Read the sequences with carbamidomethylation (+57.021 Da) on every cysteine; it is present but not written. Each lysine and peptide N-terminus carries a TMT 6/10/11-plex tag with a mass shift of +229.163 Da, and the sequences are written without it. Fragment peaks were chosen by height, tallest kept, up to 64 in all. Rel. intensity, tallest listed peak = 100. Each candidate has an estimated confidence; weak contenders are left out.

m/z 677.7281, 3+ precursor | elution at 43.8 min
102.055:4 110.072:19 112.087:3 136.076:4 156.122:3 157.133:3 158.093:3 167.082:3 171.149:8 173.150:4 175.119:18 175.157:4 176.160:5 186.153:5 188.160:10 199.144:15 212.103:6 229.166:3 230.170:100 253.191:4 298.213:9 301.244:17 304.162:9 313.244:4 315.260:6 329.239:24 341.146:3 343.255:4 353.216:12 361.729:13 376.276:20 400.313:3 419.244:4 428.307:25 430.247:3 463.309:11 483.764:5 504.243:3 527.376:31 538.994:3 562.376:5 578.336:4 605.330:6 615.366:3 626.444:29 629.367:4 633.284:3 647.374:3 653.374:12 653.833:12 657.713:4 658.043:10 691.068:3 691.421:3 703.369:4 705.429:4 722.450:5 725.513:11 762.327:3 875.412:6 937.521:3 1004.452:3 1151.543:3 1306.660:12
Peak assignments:
175.119 → y1
722.450 → y3
361.729 → y3^2
419.244 → y4^2
483.764 → y5^2
1306.660 → y8
653.833 → y8^2
703.369 → y9^2
329.239 → b1
428.307 → b2
527.376 → b3
626.444 → b4
725.513 → b5
158.093 → y1-NH3
705.429 → y3-NH3
353.216 → y3-NH3^2
301.244 → a1
400.313 → a2
298.213 → internal-VVV
341.146 → internal-PNE
102.055 → imm E
112.087 → imm R-NH3
230.170 → intact tag
Top hit: VVVVVPNEEDW(+3.99)KR
Reliability: 90%
Lower-ranked matches: nothing close
Modifications: oxidation to kynurenine on W11; Bond coverage: 9 of 12; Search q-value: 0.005; From protein: Heterogeneous nuclear ribonucleoprotein U-like protein 2 (Hnrnpul2, Q00PI9); Taxon: Mus musculus; Precursor neutral mass: 2030.162 Da; Order not fixed by the main ion series: P6-E8, W11-K12

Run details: Species sampled: Mus musculus. Recorded for this sample: strain: C57BL/6 background; material: tibialis anterior muscle; health: mixed: healthy and Duchenne muscular dystrophy models; time: 16 weeks of age; multiplexed genotypes: wild type, mdx, mdx52 (3 mice each); fraction: IEF fraction 69. The protease here was trypsin. Instrument = Q Exactive; fragmentation = HCD.